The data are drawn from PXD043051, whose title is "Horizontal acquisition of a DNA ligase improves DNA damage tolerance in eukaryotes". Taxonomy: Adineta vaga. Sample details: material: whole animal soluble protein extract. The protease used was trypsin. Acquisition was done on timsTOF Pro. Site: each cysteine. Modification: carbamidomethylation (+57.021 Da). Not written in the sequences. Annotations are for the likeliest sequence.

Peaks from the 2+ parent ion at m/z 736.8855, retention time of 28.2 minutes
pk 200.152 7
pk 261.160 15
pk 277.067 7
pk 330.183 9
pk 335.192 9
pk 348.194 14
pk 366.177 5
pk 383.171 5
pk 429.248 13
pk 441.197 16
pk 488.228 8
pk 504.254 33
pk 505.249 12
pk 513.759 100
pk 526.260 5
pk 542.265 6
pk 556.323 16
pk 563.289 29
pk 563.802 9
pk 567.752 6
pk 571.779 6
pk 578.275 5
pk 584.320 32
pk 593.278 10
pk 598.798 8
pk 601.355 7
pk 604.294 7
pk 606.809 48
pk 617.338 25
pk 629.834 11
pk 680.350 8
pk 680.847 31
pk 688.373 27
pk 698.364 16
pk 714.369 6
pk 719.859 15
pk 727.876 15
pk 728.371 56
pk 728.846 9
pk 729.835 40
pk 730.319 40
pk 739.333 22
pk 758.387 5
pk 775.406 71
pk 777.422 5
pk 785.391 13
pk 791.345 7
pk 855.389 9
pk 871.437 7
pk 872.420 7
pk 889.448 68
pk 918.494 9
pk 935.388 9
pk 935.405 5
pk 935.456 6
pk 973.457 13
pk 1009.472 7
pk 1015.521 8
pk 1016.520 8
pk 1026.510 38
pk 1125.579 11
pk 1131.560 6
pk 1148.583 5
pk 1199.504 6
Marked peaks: 504.25 (y4) | 617.34 (y5) | 688.37 (y6) | 775.41 (y7) | 889.45 (y8) | 1026.51 (y9) | 513.76 (y9^2+) | 1125.58 (y10) | 563.29 (y10^2+) | 261.16 (b2) | 348.19 (b3) | 584.32 (b5) | 698.36 (b6) | 785.39 (b7) | 606.81 (b11^2+) | 758.39 (y7-NH3) | 871.44 (y8-H2O) | 872.42 (y8-NH3) | 1009.47 (y9-NH3) | 505.25 (y9-NH3^2+) | 330.18 (b3-H2O) | 429.25 (b4-H2O) | 680.35 (b6-H2O) | 727.88 (p-H2O^2+) | 728.37 (p-NH3^2+)
Best hit: LFSVHNSALS(fo)QNK (confidence 0.80)